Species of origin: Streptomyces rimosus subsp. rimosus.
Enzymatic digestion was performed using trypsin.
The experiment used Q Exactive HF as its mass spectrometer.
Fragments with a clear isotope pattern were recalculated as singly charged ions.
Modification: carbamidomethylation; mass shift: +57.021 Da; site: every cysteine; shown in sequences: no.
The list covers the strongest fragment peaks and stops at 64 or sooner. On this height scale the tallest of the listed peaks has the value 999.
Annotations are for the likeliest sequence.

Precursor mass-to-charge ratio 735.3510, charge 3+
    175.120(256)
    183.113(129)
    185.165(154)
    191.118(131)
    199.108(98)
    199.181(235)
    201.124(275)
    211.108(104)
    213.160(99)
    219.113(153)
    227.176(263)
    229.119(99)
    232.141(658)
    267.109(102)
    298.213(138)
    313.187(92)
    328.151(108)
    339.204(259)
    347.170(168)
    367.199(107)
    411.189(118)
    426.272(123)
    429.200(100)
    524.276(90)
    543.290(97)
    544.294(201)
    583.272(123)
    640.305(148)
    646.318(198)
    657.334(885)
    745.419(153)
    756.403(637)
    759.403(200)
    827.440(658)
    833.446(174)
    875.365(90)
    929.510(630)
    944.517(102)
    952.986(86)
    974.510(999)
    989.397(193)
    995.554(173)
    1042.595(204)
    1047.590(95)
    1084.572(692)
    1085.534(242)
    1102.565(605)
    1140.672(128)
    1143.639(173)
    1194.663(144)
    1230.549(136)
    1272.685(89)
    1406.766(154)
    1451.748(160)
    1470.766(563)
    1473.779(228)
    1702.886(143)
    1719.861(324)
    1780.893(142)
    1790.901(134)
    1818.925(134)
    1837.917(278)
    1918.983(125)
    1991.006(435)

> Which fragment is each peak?
* 175.120 = y1 +R
* 232.141 = y2 +G
* 347.170 = y3 +D
* 543.290 = y5 +PV
* 657.334 = y6 +N
* 756.403 = y7 +V
* 827.440 = y8 +A
* 974.510 = y9 +F
* 1102.565 = y10 +Q
* 229.119 = b2 +EV
* 875.365 = b9
* 989.397 = b10 +N
* 1230.549 = b12 +IQ
* 1085.534 = y10-17
* 211.108 = b2-18
* 367.199 = b4-18
* 583.272 = b6-18
* 201.124 = a2
* 191.118 = int. FA-28
* 219.113 = int. FA

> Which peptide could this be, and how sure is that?
EVGVDTGGCNIQFAVNPVDGR - 99%

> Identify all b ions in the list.
b2, b9, b10 and b12.

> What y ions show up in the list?
y1, y2, y3, y5, y6, y7, y8, y9 and y10.

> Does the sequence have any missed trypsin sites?
None present.